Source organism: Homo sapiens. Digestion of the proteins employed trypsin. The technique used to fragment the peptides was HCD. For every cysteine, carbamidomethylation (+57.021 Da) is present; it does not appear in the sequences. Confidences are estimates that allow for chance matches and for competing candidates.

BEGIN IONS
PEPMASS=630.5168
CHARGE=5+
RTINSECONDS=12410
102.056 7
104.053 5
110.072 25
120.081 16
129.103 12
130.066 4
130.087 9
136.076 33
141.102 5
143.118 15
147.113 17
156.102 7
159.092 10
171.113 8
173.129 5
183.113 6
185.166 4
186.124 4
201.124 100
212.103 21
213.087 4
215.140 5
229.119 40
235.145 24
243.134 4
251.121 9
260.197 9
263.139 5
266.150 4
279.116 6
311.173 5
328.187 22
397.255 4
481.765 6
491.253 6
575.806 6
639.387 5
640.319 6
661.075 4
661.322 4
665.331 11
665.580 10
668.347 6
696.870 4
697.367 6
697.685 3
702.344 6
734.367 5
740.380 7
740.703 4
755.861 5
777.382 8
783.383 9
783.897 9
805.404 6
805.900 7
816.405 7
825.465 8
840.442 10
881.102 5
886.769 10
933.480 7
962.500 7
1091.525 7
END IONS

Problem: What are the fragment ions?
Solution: 102.056 = E immonium, 110.072 = H immonium, 129.103 = y1-H2O, 130.087 = y1-NH3, 136.076 = Y immonium, 147.113 = y1, 159.092 = W immonium, 201.124 = a2, 212.103 = internal PN, 215.140 = internal LE-CO, 229.119 = b2, 235.145 = internal VY-CO, 243.134 = internal LE, 260.197 = y2, 263.139 = internal VY, 311.173 = internal PNV, 328.187 = b3, 397.255 = y3, 481.765 = y7^2+, 491.253 = b4, 575.806 = y9^2+, 639.387 = y5, 640.319 = y10^2+, 668.347 = y16^3+, 696.870 = y11^2+, 697.367 = y11^2+ isotope, 702.344 = b6, 740.380 = y12^2+, 783.383 = y19^3+, 783.897 = y13^2+, 816.405 = y20^3+, 825.465 = y6, 840.442 = y14^2+, 886.769 = y22^3+, 933.480 = y15^2+

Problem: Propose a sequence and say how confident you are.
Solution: DIVYPNVEESHWLSSLESTHWLEHIK, probability 99%

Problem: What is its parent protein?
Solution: Myotubularin (MTM1, Q13496), residues 326 to 351.

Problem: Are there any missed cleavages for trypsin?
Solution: No, none.